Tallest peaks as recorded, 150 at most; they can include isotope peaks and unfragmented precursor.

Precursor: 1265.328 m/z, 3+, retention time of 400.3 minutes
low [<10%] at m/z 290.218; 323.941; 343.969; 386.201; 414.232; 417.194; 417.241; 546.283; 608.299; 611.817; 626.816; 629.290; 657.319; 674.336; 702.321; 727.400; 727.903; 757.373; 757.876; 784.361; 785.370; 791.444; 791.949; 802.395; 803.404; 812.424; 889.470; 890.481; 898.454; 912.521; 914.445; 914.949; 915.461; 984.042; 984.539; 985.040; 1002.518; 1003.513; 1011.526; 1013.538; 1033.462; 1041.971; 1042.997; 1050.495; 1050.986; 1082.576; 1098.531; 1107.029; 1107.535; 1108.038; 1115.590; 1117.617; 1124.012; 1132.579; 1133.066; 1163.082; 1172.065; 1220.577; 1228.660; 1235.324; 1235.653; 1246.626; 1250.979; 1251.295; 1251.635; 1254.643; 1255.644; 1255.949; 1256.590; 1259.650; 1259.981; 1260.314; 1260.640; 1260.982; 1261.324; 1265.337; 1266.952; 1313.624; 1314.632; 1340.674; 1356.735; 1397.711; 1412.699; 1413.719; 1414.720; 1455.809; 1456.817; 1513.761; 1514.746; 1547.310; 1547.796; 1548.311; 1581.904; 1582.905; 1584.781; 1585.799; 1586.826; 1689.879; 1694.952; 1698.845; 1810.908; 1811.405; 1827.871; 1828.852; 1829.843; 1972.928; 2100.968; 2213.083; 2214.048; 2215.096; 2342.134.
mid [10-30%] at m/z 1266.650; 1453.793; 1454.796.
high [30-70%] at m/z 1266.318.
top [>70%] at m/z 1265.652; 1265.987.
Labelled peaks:
386.201 → internal VTAN
417.241 → y3
546.283 → y4
657.319 → b12++
674.336 → y5
702.321 → b6
727.400 → y12++
727.903 → y12++ isotope
757.373 → b14++
757.876 → b14++ isotope
791.444 → y13++
802.395 → y6
803.404 → y6 isotope
898.454 → b8
914.445 → b17++
914.949 → b17++ isotope
984.042 → y17++
984.539 → y17++ isotope
985.040 → y17++ 2nd isotope
1002.518 → y8
1003.513 → y8 isotope
1011.526 → b9
1041.971 → b20-NH3++
1050.495 → b20++
1082.576 → b10
1098.531 → b21-NH3++
1107.029 → b21++
1107.535 → b21++ isotope
1108.038 → b21++ 2nd isotope
1115.590 → y9
1132.579 → y20-NH3++
1228.660 → y10
1259.650 → prec-NH3+++
1259.981 → prec-NH3+++ isotope
1260.314 → prec-NH3+++ 2nd isotope
1260.640 → prec-NH3+++ 3rd isotope
1313.624 → b12
1314.632 → b12 isotope
1356.735 → y11
1412.699 → b13
1453.793 → y12
1454.796 → y12 isotope
1455.809 → y12 2nd isotope
1456.817 → y12 3rd isotope
1513.761 → b14
1581.904 → y13
1582.905 → y13 isotope
1584.781 → b15
1694.952 → y14
1698.845 → b16
1827.871 → b17
2213.083 → b21
Sequence: AC[+57.0215]NVTRPVIAC[+57.0215]AVTANEGSQLKPQILSIQQEIER
Confidence: 99%
Elemental formula: C160H273N49O53S2; Intensity explained: 20%; Bond coverage: 21 of 33; From protein: Hoip-prov protein (TRIADDRAFT_51156, B3SCL5); Measured neutral mass: 3792.962 Da; Order not shown by the fragments: A1-R6, P7-V8, C11-A12, G18-Q20, S27-I28, I32-R34

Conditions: The biological source of the sample is Trichoplax sp. H2. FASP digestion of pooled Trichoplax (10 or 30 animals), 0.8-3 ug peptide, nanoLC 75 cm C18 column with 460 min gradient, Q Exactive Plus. Sample details: material: whole animals. The proteins were cleaved with trypsin. Fragmentation | HCD.